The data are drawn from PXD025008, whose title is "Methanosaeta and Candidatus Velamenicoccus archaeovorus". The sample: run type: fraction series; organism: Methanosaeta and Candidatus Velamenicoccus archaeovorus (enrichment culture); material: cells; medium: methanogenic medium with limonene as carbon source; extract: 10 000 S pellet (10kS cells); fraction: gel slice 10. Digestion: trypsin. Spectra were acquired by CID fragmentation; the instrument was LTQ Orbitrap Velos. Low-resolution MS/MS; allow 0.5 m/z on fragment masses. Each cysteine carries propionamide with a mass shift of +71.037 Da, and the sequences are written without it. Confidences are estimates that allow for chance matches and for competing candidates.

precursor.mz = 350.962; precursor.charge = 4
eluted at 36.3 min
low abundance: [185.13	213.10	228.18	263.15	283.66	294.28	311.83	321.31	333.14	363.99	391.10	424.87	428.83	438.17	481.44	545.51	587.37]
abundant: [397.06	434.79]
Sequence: VLVKIPEGDKFR (very high, 99%)
Matched intensity: 92% | Backbone bonds with an ion: 6 of 11 | Order taken from the database: P6-E7, G8-R12
Peak assignments:
185.13,a2
213.10,b2
294.28,b3-H2O
311.83,y5++
363.99,y9+++
397.06,y10+++
424.87,y7++
434.79,y11+++
481.44,y8++
545.51,y9++